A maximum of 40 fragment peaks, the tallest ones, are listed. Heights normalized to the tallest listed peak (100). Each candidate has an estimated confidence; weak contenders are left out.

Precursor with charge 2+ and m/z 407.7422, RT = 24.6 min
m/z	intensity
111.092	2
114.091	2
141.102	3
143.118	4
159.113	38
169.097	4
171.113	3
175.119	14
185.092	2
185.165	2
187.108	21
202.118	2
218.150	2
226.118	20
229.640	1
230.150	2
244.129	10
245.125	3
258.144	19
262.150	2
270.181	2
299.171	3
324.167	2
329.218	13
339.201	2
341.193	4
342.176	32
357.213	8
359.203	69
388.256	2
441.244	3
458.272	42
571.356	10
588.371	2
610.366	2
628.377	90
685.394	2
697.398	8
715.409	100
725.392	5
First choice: VSGLVPSR, 99%
Elemental formula: C35H63N11O11; Calculated monoisotopic mass: 813.4709 Da; Precursor error: -1.2 ppm; Explained intensity: 94%; Neutral mass: 813.470 Da; Residues whose order the peaks leave open: none
Explained peaks: y7 715.41, y6 628.38, y3 359.20, y4 458.27, a2 159.11, y3-NH3 342.18, b2 187.11, b3-H2O 226.12, internal SGL 258.14, y1 175.12, a4 329.22, b3 244.13, y5 571.36, y7-H2O 697.40, b4 357.21, internal GL-CO 143.12, y3-H2O 341.19, b2-H2O 169.10, y4-NH3 441.24, internal GL 171.11, y2-NH3 245.13, internal PS 185.09, y2 262.15, internal GLV 270.18, y6-H2O 610.37, b4-H2O 339.20, y4²⁺ 229.64

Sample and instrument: Sample conditions: run type: standard. The peptide ions were fragmented by HCD. These are synthetic peptides, not a digest.